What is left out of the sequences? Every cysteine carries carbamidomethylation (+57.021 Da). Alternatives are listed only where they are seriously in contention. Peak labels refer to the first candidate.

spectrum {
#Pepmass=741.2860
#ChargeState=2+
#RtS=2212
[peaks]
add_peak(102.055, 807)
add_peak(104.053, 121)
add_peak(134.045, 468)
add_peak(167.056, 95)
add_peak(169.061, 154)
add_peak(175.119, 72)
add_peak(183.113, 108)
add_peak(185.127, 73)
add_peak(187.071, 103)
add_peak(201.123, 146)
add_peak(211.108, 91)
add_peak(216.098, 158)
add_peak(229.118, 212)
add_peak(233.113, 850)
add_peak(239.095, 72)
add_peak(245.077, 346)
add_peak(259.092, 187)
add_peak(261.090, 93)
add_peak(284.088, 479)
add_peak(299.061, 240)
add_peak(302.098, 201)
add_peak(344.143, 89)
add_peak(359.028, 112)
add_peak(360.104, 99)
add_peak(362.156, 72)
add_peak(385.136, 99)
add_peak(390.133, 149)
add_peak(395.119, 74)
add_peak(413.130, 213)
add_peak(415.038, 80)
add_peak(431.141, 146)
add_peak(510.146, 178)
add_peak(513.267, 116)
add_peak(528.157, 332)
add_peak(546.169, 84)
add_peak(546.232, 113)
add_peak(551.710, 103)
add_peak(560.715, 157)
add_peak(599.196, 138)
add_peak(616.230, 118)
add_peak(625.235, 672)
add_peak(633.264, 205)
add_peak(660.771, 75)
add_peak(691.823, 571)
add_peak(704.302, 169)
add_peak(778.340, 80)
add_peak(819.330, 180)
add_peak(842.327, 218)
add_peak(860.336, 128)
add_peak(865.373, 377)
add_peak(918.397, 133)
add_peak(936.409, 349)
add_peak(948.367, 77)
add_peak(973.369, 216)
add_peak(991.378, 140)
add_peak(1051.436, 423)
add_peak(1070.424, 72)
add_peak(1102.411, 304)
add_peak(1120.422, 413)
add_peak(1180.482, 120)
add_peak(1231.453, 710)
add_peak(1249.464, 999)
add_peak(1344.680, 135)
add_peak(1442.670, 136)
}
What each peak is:
1249.464  b11
233.113  y2
102.055  a1
1231.453  b11-18
625.235  b11^2+
284.088  b3-18
134.045  y1
1051.436  y9
1120.422  b10
865.373  y7
936.409  y8
245.077  internal-DE
528.157  b5-18
1102.411  b10-18
842.327  b8-18
973.369  b9-18
413.130  b4-18
229.118  internal-EV
302.098  b3
259.092  internal-EE
560.715  b10^2+
169.061  b2-18
390.133  internal-MEE
431.141  b4
201.123  internal-EV-28
991.378  b9
599.196  b6-18
918.397  y8-18
860.336  b8
104.053  imm(M)
1180.482  y10
616.230  b11-18^2+
546.232  internal-RMEE
187.071  b2
551.710  b10-18^2+
360.104  internal-DED
261.090  internal-ME
211.108  internal-EV-18
344.143  y3-18
546.169  b5
778.340  y6
362.156  y3
Top candidate: EGDEDASRMEEVD, firm
Mods: none
Precursor error: -3.3 ppm
Cleavages seen: 11 of 12
Order not fixed by the main ion series: E1-G2

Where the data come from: The sample was obtained from Homo sapiens. Fragmentation technique: HCD.